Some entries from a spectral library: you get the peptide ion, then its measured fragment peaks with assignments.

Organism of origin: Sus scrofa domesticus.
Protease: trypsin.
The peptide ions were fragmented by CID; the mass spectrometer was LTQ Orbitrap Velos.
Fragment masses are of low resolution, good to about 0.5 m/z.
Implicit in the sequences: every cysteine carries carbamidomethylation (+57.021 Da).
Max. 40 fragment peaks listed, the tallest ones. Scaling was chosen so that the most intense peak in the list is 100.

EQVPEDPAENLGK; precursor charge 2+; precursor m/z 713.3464
240.07 10 b2-H2O+
241.18 2
258.14 4 b2+
311.16 5
339.20 9 b3-H2O+
342.20 8
357.20 8 b3+
431.29 3 y4+
526.41 6
535.28 100 y10++
536.37 3
565.26 2 b5-H2O+
575.49 3
584.94 22 y11++
604.57 2
628.18 3
631.27 2 y6+
648.25 3
651.17 2
674.32 2
677.28 3
678.43 3
679.67 2
681.59 2
682.77 2
684.28 2
686.93 3
728.38 22 y7+
729.48 5 y7+ isotope
805.45 3
843.42 14 y8+
844.57 5 y8+ isotope
851.05 3
877.90 3
952.51 3
972.55 3 y9+
1069.50 89 y10+
1070.47 25 y10+ isotope
1080.43 3
1168.63 4 y11+
Match confidence: 99%

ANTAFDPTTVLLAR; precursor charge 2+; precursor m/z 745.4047
269.30 11 b3-H2O+
287.31 18 b3+
323.34 11
340.34 31 b4-H2O+
358.23 17 b4+
359.40 11
472.40 13 y4+
506.52 13
533.19 32
533.80 27
567.30 18
571.62 16 y5+
602.37 14 b6-H2O+ or y11++
603.32 24 b6-NH3+
616.32 15
621.27 19
631.53 13
634.62 13
643.97 63 y12-H2O++
652.82 13
701.27 29
706.28 13
709.19 15
792.57 14
859.51 13
870.62 100 y8+
871.54 39 y8+ isotope
907.91 28
921.33 14
951.59 14
982.58 13
985.59 47 y9+
990.61 21
1000.58 16 b10-H2O+
1008.52 13
1018.86 21
1132.66 76 y10+
1133.65 40 y10+ isotope
1203.72 17 y11+
1388.48 12
Match confidence: 99%

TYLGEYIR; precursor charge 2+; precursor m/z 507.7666
175.23 6 y1+
192.08 6
237.14 65 a2+
238.13 5
265.13 34 b2+
266.02 5
288.46 4
376.41 4
378.28 12 b3+
404.93 5
432.37 4
447.32 4
451.36 6 y3+
463.75 5
467.56 4
472.12 4
473.86 8
475.62 4
476.57 8
480.68 5
482.44 8
483.53 8
531.33 5
553.60 6
580.24 6
597.40 5
598.06 5
609.16 9
619.28 8
628.10 4
632.37 4
637.41 63 y5+
638.50 14 y5+ isotope
645.60 5
668.65 6
671.75 6
675.59 4
709.61 4
750.50 100 y6+
751.48 19 y6+ isotope
Match confidence: 99%

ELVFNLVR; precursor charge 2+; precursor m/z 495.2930
175.16 20 y1+
197.29 7
215.24 16 a2+
225.14 10 b2-H2O+
243.22 12 b2+
274.30 35 y2+
294.79 8
296.36 17
299.23 7
324.36 49 b3-H2O+
325.37 10
342.45 11 b3+
361.34 10
365.80 18
370.94 7
374.41 30 y6++
387.49 33 y3+
388.53 7 y3+ isotope
406.97 8
424.27 10
442.19 10
443.21 7
450.11 7
458.40 7
463.59 9
467.43 6
501.32 62 y4+
502.46 24 y4+ isotope
585.43 8 b5-H2O+
630.14 7
631.55 20
648.44 100 y5+
649.49 24 y5+ isotope
698.53 29 b6-H2O+
699.53 9 b6-H2O+ isotope
747.62 29 y6+
748.60 26
769.15 7
797.37 28
798.58 16
Match confidence: 99%